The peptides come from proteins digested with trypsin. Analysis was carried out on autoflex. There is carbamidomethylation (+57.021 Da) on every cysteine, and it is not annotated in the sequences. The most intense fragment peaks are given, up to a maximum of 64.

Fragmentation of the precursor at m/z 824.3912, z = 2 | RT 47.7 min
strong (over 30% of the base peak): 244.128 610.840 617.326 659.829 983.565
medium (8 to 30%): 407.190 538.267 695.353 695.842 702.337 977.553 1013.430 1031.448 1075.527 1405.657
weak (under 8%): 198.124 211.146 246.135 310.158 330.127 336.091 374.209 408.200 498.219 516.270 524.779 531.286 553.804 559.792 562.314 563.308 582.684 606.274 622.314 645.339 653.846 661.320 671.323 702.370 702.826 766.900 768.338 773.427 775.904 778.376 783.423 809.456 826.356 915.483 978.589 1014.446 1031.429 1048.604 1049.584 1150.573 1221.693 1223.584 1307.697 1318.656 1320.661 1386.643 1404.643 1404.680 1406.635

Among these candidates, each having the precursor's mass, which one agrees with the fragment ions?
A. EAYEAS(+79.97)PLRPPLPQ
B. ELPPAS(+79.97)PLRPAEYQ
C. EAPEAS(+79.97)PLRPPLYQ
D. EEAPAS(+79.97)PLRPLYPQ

Candidate D.

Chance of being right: 99%
Peak labels:
244.128 → y2
407.190 → y3
617.326 → y5
773.427 → y6
983.565 → y8
1150.573 → y9
1318.656 → y11
659.829 → y11²⁺
695.353 → y12²⁺
330.127 → b3
498.219 → b5
1031.448 → b9
1404.643 → b12
702.826 → b12²⁺
562.314 → y10-H3PO4²⁺
610.840 → y11-H3PO4²⁺
1013.430 → b9-H2O
1014.446 → b9-NH3
1223.584 → b11-H2O
1386.643 → b12-H2O
653.846 → b12-H3PO4²⁺
702.370 → b13-H3PO4²⁺
374.209 → internal-PLY
1405.657 → b12 iso1